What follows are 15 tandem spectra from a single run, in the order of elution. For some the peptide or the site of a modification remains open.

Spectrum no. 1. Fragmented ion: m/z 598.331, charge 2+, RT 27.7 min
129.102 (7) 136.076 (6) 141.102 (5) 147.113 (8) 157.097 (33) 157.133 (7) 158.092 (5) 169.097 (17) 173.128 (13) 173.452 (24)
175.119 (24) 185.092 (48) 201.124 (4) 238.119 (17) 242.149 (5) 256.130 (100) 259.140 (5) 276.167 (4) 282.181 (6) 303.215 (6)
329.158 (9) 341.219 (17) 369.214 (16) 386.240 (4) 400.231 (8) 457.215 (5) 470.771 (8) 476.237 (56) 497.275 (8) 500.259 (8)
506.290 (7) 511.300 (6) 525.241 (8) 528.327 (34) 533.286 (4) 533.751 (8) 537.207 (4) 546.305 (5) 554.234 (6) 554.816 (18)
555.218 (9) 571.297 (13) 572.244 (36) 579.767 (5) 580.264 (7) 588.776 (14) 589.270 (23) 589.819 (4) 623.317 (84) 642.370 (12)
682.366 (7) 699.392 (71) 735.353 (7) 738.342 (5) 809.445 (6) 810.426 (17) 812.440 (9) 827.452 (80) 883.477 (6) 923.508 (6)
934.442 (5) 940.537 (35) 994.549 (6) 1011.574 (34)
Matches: not identified
Observed mass: 1194.647 Da

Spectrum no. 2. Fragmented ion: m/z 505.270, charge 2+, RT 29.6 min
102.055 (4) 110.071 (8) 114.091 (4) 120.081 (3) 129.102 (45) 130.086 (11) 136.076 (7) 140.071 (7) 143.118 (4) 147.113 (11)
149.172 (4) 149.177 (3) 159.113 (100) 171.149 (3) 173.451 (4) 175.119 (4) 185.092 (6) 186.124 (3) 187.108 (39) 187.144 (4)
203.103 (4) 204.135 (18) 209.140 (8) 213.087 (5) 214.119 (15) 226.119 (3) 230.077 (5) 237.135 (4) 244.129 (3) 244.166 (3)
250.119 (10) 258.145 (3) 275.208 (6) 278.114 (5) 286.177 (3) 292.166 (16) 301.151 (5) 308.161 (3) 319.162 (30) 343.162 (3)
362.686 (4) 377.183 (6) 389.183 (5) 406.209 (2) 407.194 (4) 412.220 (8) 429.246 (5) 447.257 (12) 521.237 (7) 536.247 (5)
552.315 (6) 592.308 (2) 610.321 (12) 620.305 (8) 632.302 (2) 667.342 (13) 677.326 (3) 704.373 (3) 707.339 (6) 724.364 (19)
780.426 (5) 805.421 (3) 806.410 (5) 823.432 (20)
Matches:
* SVVNYKDGK (confidence 99%)
Calculated mass: 1008.5240 Da | Matched intensity: 74% | Protein: MORN repeat protein (HMPREF0397_0397, D5RB12) | Observed mass: 1008.525 Da
Annotated peaks: 129.102 -> y1-18, 130.086 -> y1-17, 136.076 -> imm Y, 147.113 -> y1, 159.113 -> a2, 186.124 -> y2-18, 187.108 -> b2, 204.135 -> y2, 214.119 -> int. VN, 244.129 -> int. KD, 250.119 -> int. NY-28, 278.114 -> int. NY, 286.177 -> b3, 292.166 -> int. YK, 301.151 -> y3-18, 319.162 -> y3, 362.686 -> y6^2, 377.183 -> int. VNY, 406.209 -> int. NYK, 407.194 -> int. YKD, 412.220 -> y7^2, 429.246 -> y4-18, 447.257 -> y4, 521.237 -> int. NYKD, 592.308 -> y5-18, 610.321 -> y5, 707.339 -> y6-17, 724.364 -> y6, 805.421 -> y7-18, 806.410 -> b7, 823.432 -> y7

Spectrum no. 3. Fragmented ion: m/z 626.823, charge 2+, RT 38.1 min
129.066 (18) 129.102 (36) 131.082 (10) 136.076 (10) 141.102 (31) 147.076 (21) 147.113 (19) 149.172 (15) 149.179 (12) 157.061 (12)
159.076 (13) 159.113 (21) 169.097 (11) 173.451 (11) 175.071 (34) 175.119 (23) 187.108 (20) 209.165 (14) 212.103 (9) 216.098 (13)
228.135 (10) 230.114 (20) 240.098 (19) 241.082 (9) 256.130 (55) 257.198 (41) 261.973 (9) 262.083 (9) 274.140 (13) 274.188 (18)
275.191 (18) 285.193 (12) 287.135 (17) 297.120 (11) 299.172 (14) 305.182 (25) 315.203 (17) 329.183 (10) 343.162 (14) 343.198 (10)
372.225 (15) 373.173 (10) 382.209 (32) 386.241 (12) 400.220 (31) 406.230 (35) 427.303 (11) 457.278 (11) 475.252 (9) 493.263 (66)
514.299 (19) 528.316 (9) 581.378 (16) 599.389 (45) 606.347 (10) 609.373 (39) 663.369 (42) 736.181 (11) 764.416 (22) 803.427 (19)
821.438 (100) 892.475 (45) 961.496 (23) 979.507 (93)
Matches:
* SSVSAGTGISTGTK (confidence 99%)
Calculated mass: 1251.6307 Da | Matched intensity: 60% | Protein: Lipoprotein (HMPREF0397_0608, D5RBM3) | Observed mass: 1251.631 Da
Annotated peaks: 129.066 -> int. AG, 129.102 -> y1-18, 131.082 -> int. SA-28, 147.076 -> a2, 147.113 -> y1, 157.061 -> b2-18, 159.076 -> int. SA, 159.113 -> int. SV-28, 169.097 -> int. SV-18, 175.071 -> b2, 187.108 -> int. SV, 212.103 -> int. AGT-18, 216.098 -> int. SAG, 230.114 -> int. AGT, 256.130 -> b3-18, 274.140 -> b3, 287.135 -> int. AGTG, 305.182 -> y3, 329.183 -> int. GTGI, 343.162 -> b4-18, 406.230 -> y4, 475.252 -> y5-18, 493.263 -> y5, 606.347 -> y6, 663.369 -> y7, 764.416 -> y8, 803.427 -> y9-18, 821.438 -> y9, 892.475 -> y10, 961.496 -> y11-18, 979.507 -> y11

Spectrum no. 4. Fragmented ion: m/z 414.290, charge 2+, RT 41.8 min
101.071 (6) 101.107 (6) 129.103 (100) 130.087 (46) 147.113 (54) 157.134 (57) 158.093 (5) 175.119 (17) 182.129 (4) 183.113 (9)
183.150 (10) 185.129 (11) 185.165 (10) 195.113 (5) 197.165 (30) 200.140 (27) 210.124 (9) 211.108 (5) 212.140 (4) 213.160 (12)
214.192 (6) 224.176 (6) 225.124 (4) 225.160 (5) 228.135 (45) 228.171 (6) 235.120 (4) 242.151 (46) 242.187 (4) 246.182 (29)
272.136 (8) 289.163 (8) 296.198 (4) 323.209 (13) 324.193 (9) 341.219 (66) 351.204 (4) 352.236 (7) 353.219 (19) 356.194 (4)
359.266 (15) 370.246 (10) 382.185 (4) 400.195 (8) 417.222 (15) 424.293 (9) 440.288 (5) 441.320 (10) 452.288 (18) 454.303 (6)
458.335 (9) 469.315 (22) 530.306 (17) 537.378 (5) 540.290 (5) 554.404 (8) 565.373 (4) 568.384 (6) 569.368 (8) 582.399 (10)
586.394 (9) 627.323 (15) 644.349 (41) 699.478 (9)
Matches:
* KIQVIVK (confidence 99%)
Calculated mass: 826.5640 Da | Matched intensity: 51% | Protein: 4-hydroxy-3-methylbut-2-enyl diphosphate reductase (ispH, Q8RI52) | Observed mass: 826.565 Da
Annotated peaks: 101.071 -> imm Q, 101.107 -> a1, 129.103 -> y1-18, 130.087 -> y1-17, 147.113 -> y1, 214.192 -> a2, 224.176 -> b2-18, 225.160 -> b2-17, 228.171 -> y2-18, 242.187 -> b2, 246.182 -> y2, 341.219 -> int. IQV, 352.236 -> b3-18, 353.219 -> b3-17, 359.266 -> y3, 370.246 -> b3, 440.288 -> int. QVIV, 441.320 -> a4, 452.288 -> b4-17, 454.303 -> int. IQVI, 458.335 -> y4, 469.315 -> b4, 554.404 -> a5, 565.373 -> b5-17, 569.368 -> y5-17, 582.399 -> b5, 586.394 -> y5, 699.478 -> y6

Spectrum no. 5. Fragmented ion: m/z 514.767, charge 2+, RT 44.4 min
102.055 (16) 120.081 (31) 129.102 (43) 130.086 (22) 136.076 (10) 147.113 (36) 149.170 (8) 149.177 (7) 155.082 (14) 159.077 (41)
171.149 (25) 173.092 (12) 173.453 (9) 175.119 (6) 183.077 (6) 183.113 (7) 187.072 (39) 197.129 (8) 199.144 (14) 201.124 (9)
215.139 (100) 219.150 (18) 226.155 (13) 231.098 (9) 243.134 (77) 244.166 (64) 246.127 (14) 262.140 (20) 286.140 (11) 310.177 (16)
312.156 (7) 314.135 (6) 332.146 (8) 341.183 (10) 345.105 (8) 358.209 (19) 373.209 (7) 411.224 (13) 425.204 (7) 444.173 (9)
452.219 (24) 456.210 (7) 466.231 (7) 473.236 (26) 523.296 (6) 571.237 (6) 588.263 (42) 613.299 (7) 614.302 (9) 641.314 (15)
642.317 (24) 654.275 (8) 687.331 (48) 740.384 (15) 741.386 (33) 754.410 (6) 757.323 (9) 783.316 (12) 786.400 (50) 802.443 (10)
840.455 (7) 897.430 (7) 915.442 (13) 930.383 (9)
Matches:
* LEVVDDNPK (confidence 99%)
Calculated mass: 1027.5186 Da | Matched intensity: 55% | Protein: S1 RNA binding domain protein (HMPREF0397_0177, D5RAE2) | Observed mass: 1027.519 Da
Annotated peaks: 102.055 -> imm E, 129.102 -> y1-18, 130.086 -> y1-17, 147.113 -> y1, 171.149 -> int. VV-28, 199.144 -> int. VV, 215.139 -> a2, 226.155 -> y2-18, 243.134 -> b2, 244.166 -> y2, 341.183 -> y3-17, 345.105 -> int. DDN, 358.209 -> y3, 444.173 -> int. VDDN, 456.210 -> y4-17, 473.236 -> y4, 571.237 -> y5-17, 588.263 -> y5, 687.331 -> y6, 786.400 -> y7, 897.430 -> y8-18, 915.442 -> y8
Probable co-eluting peptide: DAVVTETYK, charge 2, m/z 513.26; its peaks: 187.072 -> b2, 286.140 -> b3, 310.177 -> y2, 411.224 -> y3, 641.314 -> y5, 740.384 -> y6

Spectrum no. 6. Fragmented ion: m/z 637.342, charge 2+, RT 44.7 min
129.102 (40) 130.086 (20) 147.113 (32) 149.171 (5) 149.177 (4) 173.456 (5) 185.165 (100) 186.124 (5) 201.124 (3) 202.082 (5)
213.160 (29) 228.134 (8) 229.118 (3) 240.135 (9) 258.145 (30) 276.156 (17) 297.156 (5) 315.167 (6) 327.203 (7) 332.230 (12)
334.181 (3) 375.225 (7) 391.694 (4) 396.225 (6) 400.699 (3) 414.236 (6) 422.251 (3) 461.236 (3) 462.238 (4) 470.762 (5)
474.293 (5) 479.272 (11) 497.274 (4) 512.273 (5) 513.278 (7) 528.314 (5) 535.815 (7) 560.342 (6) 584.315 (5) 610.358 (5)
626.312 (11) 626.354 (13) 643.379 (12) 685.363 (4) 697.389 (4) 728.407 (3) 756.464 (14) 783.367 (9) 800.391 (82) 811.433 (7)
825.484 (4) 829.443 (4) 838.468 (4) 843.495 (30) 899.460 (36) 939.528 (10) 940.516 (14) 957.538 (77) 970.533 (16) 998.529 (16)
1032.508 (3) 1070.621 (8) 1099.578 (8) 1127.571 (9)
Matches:
* RGIGEATDVVEK (confidence 99%)
Calculated mass: 1272.6674 Da | Matched intensity: 43% | Protein: Histidine--tRNA ligase (hisS, Q8RGJ5) | Observed mass: 1272.669 Da
Annotated peaks: 129.102 -> y1-18, 130.086 -> y1-17, 147.113 -> y1, 228.134 -> int. GIG, 258.145 -> y2-18, 276.156 -> y2, 334.181 -> b7-18^2, 375.225 -> y3, 391.694 -> b8-18^2, 400.699 -> b8^2, 474.293 -> y4, 513.278 -> b5, 584.315 -> b6, 685.363 -> b7, 783.367 -> b8-17, 800.391 -> b8, 899.460 -> b9, 970.533 -> a10, 998.529 -> b10, 1099.578 -> a11, 1127.571 -> b11

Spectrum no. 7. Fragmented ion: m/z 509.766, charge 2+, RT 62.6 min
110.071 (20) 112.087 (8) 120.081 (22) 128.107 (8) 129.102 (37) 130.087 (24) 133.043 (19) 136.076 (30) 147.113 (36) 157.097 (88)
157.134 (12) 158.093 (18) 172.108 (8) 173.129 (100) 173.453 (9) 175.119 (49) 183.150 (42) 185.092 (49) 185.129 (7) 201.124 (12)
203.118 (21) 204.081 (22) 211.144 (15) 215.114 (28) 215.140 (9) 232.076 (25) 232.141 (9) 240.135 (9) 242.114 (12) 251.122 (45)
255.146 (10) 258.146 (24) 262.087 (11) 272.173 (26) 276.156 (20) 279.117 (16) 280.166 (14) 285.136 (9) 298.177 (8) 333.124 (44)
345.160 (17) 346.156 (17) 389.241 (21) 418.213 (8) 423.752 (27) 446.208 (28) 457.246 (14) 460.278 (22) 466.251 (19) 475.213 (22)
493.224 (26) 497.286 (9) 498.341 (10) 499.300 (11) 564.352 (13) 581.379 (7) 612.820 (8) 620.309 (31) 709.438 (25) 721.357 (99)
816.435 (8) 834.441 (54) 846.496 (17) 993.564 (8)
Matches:
* SPLTC[+57.0215]ALEK (confidence 99%)
Calculated mass: 1017.5165 Da | Matched intensity: 45% | Protein: DNA-directed RNA polymerase subunit beta' (rpoC, Q8RHI7) | Observed mass: 1017.517 Da
Annotated peaks: 129.102 -> y1-18, 130.087 -> y1-17, 133.043 -> imm C(cam), 147.113 -> y1, 157.097 -> a2, 185.092 -> b2, 258.146 -> y2-18, 276.156 -> y2, 280.166 -> b3-18, 298.177 -> b3, 333.124 -> int. TC[+57.0215]A, 345.160 -> int. C[+57.0215]AL, 389.241 -> y3, 446.208 -> int. LTC[+57.0215]A, 457.246 -> y8-18^2, 460.278 -> y4, 466.251 -> y8^2, 620.309 -> y5, 721.357 -> y6, 816.435 -> y7-18, 834.441 -> y7

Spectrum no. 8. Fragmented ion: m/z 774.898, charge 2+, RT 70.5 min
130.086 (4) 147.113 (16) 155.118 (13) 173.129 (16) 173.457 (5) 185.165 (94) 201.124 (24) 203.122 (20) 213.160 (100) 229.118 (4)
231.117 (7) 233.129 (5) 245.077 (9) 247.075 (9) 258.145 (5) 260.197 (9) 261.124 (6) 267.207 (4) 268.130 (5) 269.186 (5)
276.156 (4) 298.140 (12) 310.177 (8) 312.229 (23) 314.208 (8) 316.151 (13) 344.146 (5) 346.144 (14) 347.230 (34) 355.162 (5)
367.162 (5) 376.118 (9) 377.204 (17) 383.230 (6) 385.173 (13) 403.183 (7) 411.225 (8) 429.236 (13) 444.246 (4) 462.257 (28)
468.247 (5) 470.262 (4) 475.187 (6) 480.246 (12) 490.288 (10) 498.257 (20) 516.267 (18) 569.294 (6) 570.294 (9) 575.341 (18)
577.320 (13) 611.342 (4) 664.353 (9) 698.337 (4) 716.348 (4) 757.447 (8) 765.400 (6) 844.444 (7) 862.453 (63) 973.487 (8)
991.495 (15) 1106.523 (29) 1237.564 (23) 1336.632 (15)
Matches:
* VIVMDEPTSSLTEK (confidence 99%)
Calculated mass: 1547.7753 Da | Matched intensity: 63% | Protein: Galactose/methyl galactoside import ATP-binding protein MglA (mglA, Q8REE1) | Observed mass: 1547.781 Da
Annotated peaks: 130.086 -> y1-17, 147.113 -> y1, 173.129 -> int. SL-28, 185.165 -> a2, 201.124 -> int. SL, 203.122 -> int. VM-28, 213.160 -> b2, 231.117 -> int. VM, 245.077 -> int. DE, 247.075 -> int. MD, 258.145 -> y2-18, 276.156 -> y2, 312.229 -> b3, 346.144 -> int. VMD, 376.118 -> int. MDE, 377.204 -> y3, 475.187 -> int. VMDE, 490.288 -> y4, 577.320 -> y5, 664.353 -> y6, 765.400 -> y7, 844.444 -> y8-18, 862.453 -> y8, 973.487 -> y9-18, 991.495 -> y9, 1106.523 -> y10, 1237.564 -> y11, 1336.632 -> y12

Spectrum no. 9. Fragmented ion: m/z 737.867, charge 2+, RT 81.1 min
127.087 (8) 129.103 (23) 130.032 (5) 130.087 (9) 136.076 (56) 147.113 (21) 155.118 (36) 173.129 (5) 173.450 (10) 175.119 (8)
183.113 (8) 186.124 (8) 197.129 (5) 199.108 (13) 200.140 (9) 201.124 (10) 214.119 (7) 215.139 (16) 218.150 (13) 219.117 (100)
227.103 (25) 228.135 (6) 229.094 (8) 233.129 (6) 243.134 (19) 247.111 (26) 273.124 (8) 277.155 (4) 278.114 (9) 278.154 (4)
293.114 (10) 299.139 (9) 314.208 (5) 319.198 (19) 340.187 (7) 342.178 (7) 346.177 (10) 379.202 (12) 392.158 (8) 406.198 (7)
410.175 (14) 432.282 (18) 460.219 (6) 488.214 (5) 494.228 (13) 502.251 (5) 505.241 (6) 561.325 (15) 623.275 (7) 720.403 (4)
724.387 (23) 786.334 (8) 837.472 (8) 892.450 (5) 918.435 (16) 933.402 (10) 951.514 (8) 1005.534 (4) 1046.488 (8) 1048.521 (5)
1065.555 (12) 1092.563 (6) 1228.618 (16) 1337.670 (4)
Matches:
* M[+15.9949]VYNNLYELTAK (confidence 99%)
Calculated mass: 1473.7174 Da | Matched intensity: 66% | Protein: Glutamyl-tRNA(Gln) amidotransferase subunit A (gatA, Q8R679) | Observed mass: 1473.719 Da
Annotated peaks: 129.103 -> y1-18, 130.087 -> y1-17, 136.076 -> imm Y, 147.113 -> y1, 183.113 -> b2-64, 197.129 -> int. LT-18, 200.140 -> y2-18, 201.124 -> y2-17, 215.139 -> int. LT, 218.150 -> y2, 219.117 -> a2, 228.135 -> int. NL, 229.094 -> int. NN, 243.134 -> int. EL, 247.111 -> b2, 277.155 -> int. LY, 278.114 -> int. YN, 293.114 -> int. YE, 319.198 -> y3, 342.178 -> int. NNL, 346.177 -> b3-64, 392.158 -> int. YNN, 406.198 -> int. LYE, 410.175 -> b3, 432.282 -> y4, 460.219 -> b4-64, 505.241 -> int. YNNL, 561.325 -> y5, 724.387 -> y6, 837.472 -> y7, 951.514 -> y8, 1065.555 -> y9, 1228.618 -> y10

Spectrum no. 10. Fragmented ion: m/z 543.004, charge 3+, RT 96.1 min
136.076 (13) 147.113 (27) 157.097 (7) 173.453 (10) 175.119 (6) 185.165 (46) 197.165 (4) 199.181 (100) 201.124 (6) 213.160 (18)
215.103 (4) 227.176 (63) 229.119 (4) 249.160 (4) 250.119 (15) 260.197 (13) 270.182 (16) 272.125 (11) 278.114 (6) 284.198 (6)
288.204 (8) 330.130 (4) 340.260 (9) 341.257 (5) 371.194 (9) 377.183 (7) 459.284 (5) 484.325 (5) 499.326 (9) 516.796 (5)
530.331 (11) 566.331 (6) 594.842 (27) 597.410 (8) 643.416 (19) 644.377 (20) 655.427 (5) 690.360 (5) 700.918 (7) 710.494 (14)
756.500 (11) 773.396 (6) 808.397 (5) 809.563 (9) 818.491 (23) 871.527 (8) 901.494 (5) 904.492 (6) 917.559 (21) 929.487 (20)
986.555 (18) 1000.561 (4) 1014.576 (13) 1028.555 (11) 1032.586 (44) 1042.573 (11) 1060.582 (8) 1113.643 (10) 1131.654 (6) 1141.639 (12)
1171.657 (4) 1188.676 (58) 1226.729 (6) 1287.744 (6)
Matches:
* LLLVGVDVYRPAAIK (confidence 99%)
Calculated mass: 1625.9869 Da | Matched intensity: 68% | Protein: Signal recognition particle protein (ffh, D5RDD1) | Observed mass: 1625.990 Da
Annotated peaks: 136.076 -> imm Y, 147.113 -> y1, 157.097 -> int. VG, 185.165 -> int. LV-28, 199.181 -> a2, 213.160 -> int. LV, 215.103 -> int. VD, 227.176 -> b2, 260.197 -> y2, 270.182 -> int. LVG, 272.125 -> int. GVD, 340.260 -> b3, 371.194 -> int. VGVD, 459.284 -> y8^2, 499.326 -> y5, 516.796 -> y9^2, 566.331 -> y10^2, 594.842 -> y11^2, 644.377 -> y12^2, 655.427 -> y6, 700.918 -> y13^2, 818.491 -> y7, 917.559 -> y8, 1014.576 -> y9-18, 1032.586 -> y9, 1113.643 -> y10-18, 1131.654 -> y10, 1171.657 -> y11-17, 1188.676 -> y11, 1287.744 -> y12

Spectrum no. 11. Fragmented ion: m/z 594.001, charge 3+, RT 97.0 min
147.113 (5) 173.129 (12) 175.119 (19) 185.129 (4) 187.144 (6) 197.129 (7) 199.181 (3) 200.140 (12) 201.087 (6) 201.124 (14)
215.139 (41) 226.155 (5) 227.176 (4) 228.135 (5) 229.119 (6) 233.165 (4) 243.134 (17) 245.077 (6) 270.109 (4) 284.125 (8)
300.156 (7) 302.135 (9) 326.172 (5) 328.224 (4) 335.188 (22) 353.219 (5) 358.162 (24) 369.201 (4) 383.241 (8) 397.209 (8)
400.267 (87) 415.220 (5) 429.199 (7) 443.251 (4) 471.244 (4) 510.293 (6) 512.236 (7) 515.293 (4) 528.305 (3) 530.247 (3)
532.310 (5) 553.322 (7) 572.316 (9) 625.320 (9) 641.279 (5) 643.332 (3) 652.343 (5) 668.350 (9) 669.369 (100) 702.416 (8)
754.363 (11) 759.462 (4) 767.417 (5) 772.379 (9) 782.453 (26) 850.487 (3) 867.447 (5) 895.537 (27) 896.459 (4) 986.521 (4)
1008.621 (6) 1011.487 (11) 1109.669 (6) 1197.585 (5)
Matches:
* LEDIAETILLPGDPKR (confidence 99%)
Calculated mass: 1778.9778 Da | Matched intensity: 74% | Protein: Uridine phosphorylase (deoD, D5RD99) | Observed mass: 1778.981 Da
Annotated peaks: 175.119 -> y1, 185.129 -> int. IA, 199.181 -> int. IL-28, 201.087 -> int. AE, 201.124 -> int. DI-28, 215.139 -> a2, 226.155 -> int. PK, 227.176 -> int. IL, 229.119 -> int. DI, 243.134 -> b2, 245.077 -> int. ED, 270.109 -> int. PGD, 284.125 -> int. AET-18, 302.135 -> int. AET, 328.224 -> int. TIL, 335.188 -> y6^2, 358.162 -> b3, 383.241 -> y3-17, 400.267 -> y3, 415.220 -> int. IAET, 429.199 -> int. EDIA, 443.251 -> a4, 471.244 -> b4, 515.293 -> y4, 572.316 -> y5, 652.343 -> y6-17, 669.369 -> y6, 754.363 -> b7-18, 772.379 -> b7, 782.453 -> y7, 867.447 -> b8-18, 895.537 -> y8, 1008.621 -> y9, 1109.669 -> y10
Probable co-eluting peptide: EIGVIASVDEVDAIGHR, charge 3, m/z 593.98; its peaks: 300.156 -> b3, 369.201 -> y3, 553.322 -> y5, 668.350 -> y6, 767.417 -> y7, 896.459 -> y8, 1011.487 -> y9, 1197.585 -> y11

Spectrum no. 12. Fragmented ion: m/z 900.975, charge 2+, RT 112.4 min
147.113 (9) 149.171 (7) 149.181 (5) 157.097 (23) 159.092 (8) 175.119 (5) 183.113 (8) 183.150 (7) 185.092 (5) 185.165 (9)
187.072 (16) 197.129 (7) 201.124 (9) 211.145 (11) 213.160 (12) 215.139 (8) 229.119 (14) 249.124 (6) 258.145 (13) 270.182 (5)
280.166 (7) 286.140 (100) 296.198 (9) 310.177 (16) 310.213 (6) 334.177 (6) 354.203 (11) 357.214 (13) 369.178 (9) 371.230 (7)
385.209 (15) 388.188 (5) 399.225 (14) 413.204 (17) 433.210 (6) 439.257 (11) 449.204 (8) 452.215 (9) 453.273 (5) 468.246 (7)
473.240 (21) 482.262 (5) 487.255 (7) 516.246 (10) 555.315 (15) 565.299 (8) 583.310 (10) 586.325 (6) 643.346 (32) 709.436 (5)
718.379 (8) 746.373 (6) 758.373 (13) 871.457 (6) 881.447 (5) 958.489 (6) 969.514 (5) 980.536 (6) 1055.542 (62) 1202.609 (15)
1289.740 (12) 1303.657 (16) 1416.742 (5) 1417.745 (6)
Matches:
* VGEVLTFPSIDGLYYK (confidence 99%)
Calculated mass: 1799.9346 Da | Matched intensity: 70% | Protein: Peptidase, M23 family (HMPREF0397_0565, D5RBI0) | Observed mass: 1799.935 Da
Annotated peaks: 147.113 -> y1, 157.097 -> b2, 183.113 -> int. SI-18, 185.092 -> int. PS, 185.165 -> int. VL-28, 187.072 -> int. GE, 197.129 -> int. LT-18, 201.124 -> int. SI, 213.160 -> int. VL, 215.139 -> int. LT, 229.119 -> int. EV, 249.124 -> int. TF, 258.145 -> a3, 286.140 -> b3, 310.177 -> y2, 334.177 -> int. GLY, 357.214 -> a4, 385.209 -> b4, 399.225 -> int. GEVL, 413.204 -> int. PSID, 433.210 -> int. TFPS, 449.204 -> int. DGLY, 473.240 -> y3, 583.310 -> int. PSIDGL, 586.325 -> y4, 643.346 -> y5, 758.373 -> y6, 871.457 -> y7, 958.489 -> y8, 1055.542 -> y9, 1202.609 -> y10, 1303.657 -> y11, 1416.742 -> y12, 1417.745 -> y12 isotope

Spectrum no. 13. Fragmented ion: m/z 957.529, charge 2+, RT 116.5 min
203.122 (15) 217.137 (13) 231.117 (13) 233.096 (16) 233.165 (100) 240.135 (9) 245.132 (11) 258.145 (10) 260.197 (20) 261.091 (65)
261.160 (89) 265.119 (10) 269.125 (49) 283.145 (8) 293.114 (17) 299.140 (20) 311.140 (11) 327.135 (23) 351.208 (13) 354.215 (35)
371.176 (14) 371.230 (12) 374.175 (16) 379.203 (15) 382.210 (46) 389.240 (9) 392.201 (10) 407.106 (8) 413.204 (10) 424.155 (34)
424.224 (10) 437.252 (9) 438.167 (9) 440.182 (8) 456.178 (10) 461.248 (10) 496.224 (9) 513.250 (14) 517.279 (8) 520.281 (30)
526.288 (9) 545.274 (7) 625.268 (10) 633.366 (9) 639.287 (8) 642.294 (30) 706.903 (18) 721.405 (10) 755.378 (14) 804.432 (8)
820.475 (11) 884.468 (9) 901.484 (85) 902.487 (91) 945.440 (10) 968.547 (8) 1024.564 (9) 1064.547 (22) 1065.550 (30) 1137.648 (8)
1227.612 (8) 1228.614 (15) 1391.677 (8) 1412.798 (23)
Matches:
* MVGTLPPIHLYVFGIEK (confidence 90%)
Calculated mass: 1913.0485 Da | Matched intensity: 9% | Protein: Putative iron-sulfur cluster-binding protein (HMPREF0397_1653, D5REL8) | Observed mass: 1913.043 Da
Annotated peaks: 203.122 -> a2, 231.117 -> b2, 258.145 -> y2-18, 371.176 -> b4-18, 371.230 -> y3-18, 389.240 -> y3, 706.903 -> y12^2, 968.547 -> y8, 1412.798 -> y12
Probable co-eluting peptide: FLMEYYYPGNIMELK, charge 2, m/z 955.96; its peaks: 260.197 -> y2, 261.160 -> b2, 392.201 -> b3, 520.281 -> y4, 633.366 -> y5, 804.432 -> y7, 901.484 -> y8, 1064.547 -> y9, 1227.612 -> y10

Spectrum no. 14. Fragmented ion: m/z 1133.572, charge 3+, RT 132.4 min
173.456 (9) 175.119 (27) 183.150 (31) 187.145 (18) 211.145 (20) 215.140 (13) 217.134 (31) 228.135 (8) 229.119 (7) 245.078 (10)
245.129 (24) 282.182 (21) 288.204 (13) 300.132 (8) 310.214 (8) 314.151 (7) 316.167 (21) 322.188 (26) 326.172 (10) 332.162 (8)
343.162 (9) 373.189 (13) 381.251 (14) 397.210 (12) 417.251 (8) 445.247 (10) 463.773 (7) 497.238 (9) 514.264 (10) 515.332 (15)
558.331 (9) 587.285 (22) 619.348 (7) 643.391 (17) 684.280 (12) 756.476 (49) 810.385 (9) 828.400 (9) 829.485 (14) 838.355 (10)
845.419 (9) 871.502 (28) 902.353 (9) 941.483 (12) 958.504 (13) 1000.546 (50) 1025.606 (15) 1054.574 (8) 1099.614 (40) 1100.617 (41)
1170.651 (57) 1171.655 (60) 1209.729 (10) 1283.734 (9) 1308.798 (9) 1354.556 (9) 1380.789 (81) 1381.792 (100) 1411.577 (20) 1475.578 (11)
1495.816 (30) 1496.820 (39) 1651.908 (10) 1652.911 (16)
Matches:
* KIETFPLPVIAVINGFALGGGC[+57.0215]ELAM[+15.9949]SC[+57.0215]DFR (confidence 90%)
Calculated mass: 3397.6873 Da | Matched intensity: 15% | Protein: Enoyl-CoA hydratase/isomerase family protein (crt, D5RAC1) | Observed mass: 3397.694 Da
Annotated peaks: 175.119 -> y1, 322.188 -> y2, 463.773 -> b8^2, 619.348 -> b5, 684.280 -> y5, 829.485 -> b7, 838.355 -> y7-64, 902.353 -> y7, 1025.606 -> b9, 1209.729 -> b11, 1308.798 -> b12, 1354.556 -> y12-64, 1411.577 -> y13-64, 1475.578 -> y13

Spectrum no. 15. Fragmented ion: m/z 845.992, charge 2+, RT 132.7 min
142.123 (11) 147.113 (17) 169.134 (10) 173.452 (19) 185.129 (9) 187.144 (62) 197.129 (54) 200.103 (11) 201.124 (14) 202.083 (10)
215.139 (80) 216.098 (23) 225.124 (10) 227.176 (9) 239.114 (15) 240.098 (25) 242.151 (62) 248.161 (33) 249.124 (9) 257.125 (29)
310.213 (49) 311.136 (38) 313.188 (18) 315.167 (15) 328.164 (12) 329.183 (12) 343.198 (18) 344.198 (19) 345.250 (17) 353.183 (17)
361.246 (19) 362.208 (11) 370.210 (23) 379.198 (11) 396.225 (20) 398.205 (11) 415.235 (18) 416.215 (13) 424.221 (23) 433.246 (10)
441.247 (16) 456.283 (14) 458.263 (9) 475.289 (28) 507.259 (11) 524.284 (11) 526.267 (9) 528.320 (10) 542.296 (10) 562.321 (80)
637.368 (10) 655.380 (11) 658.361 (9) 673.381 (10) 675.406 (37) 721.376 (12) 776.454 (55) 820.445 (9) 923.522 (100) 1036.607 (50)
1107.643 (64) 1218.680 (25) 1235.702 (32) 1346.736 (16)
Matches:
* LTLQQAIFTISNLTK (confidence 99%)
Calculated mass: 1689.9665 Da | Matched intensity: 77% | Protein: Uncharacterized protein (HMPREF0397_0243, D5RAK8) | Observed mass: 1689.969 Da
Annotated peaks: 147.113 -> y1, 185.129 -> int. AI, 187.144 -> a2, 197.129 -> b2-18, 200.103 -> int. QA, 201.124 -> int. IS, 202.083 -> int. SN, 215.139 -> b2, 242.151 -> int. LQ, 248.161 -> y2, 249.124 -> int. FT, 257.125 -> int. QQ, 310.213 -> b3-18, 313.188 -> int. QAI, 315.167 -> int. ISN, 328.164 -> int. QQA, 329.183 -> int. NLT, 343.198 -> int. TLQ, 344.198 -> int. IFT-18, 361.246 -> y3, 362.208 -> int. IFT, 370.210 -> int. LQQ, 416.215 -> int. TISN, 433.246 -> int. AIFT, 441.247 -> int. LQQA, 456.283 -> b4, 458.263 -> y4-17, 475.289 -> y4, 562.321 -> y5, 637.368 -> b6-18, 655.380 -> b6, 673.381 -> y12-18^2, 675.406 -> y6, 776.454 -> y7, 923.522 -> y8, 1036.607 -> y9, 1107.643 -> y10, 1218.680 -> y11-17, 1235.702 -> y11, 1346.736 -> y12-17

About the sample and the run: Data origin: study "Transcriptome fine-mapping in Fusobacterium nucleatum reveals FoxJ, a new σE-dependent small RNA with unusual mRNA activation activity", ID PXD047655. Sample source (organism): Fusobacterium nucleatum subsp. nucleatum ATCC 23726. Sample conditions: strain: ATCC 23726; material: cells; genome: NZ_CP028109.1. The digesting enzyme was trypsin. These are HCD spectra acquired on Orbitrap Fusion.